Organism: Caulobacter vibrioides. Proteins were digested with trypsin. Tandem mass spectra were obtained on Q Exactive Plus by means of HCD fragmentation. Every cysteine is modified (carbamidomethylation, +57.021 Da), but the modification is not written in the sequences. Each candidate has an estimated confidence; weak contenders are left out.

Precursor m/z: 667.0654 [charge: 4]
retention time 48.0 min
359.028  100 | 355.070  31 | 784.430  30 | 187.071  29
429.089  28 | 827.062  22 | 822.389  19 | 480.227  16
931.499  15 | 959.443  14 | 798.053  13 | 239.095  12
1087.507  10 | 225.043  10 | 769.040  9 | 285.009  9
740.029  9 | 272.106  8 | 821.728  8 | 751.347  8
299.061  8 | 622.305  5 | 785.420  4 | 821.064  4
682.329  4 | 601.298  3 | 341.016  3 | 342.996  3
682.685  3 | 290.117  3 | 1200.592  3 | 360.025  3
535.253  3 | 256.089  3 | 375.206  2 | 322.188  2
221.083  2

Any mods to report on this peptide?
Negative.

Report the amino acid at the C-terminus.
Arginine (R).

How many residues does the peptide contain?
23 residues.

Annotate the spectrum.
187.071 b2 | 256.089 b3-H2O | 322.188 y2 | 480.227 y7++ | 535.253 y8-H2O++ | 622.305 y4 | 682.329 y10++ | 682.685 y16+++ | 740.029 y18+++ | 751.347 y5 | 769.040 y19+++ | 798.053 y20+++ | 822.389 y6 | 827.062 y21+++ | 959.443 y7 | 1087.507 y8 | 1200.592 y9

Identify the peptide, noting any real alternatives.
DASSSGDRVLAENYLQHAEHYFR - 0.99